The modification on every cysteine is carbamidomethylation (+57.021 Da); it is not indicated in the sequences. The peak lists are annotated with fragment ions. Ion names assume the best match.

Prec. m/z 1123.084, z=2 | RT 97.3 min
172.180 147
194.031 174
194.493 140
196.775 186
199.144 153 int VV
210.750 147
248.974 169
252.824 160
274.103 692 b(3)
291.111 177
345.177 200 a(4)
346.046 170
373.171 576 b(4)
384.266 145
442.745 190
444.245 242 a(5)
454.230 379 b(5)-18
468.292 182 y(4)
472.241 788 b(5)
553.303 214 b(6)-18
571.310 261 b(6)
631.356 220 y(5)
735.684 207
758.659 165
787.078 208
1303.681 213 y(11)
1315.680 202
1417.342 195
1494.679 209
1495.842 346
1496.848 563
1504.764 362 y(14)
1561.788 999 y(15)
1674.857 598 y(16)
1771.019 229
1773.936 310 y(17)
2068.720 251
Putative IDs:
1) SADVVVIGGGSLGCQTIYHLAK - 0.90
PTMs: only the fixed ones
Molecular formula: C98H161N27O31S
Calculated mass: 2244.1573 Da
Backbone bonds with an ion: 9 of 21
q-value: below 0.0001
Protein match: Sarcosine dehydrogenase, mitochondrial (sardh, A0A8C4NZ72)
Residues: 63-84

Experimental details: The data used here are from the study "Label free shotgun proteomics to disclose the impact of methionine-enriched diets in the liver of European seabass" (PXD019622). organism=Dicentrarchus labrax. Conditions of this sample: material: liver; time: 85 days of feeding. Cleaved with trypsin. The peptides were measured on Q Exactive.